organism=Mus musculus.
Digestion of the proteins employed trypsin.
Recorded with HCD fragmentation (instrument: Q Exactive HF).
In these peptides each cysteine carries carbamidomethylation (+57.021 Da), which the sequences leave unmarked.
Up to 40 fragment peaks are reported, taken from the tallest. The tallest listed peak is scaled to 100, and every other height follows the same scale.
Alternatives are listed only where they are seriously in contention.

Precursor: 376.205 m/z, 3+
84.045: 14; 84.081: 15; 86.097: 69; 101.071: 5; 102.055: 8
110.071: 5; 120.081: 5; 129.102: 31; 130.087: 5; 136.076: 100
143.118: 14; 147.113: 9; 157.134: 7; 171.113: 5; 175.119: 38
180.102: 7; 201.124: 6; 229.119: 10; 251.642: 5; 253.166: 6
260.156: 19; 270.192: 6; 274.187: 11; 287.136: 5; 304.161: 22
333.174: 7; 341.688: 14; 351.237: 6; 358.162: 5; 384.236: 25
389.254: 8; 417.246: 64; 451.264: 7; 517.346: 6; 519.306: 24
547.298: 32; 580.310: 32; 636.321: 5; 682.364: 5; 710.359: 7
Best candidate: IRNYYLER (confidence 0.99)
Mods: none | Intensity explained: 68% | Protein: Titin (Ttn, A2ASS6) | Position in protein: 32645-32652 | Taxon: Mus musculus | Observed mass: 1125.593 Da | Order taken from the database: I1-R2
Explained peaks: 136.08: Imm-Y, 86.10: Imm-L/I, 417.25: y3, 175.12: y1, 580.31: y4, 547.30: b4, 384.24: b3, 519.31: a4, 304.16: y2, 84.05: Imm-E-H2O, 102.06: Imm-E, 710.36: b5, 253.17: b2-NH3, 270.19: b2, 682.36: a5, 287.14: y2-NH3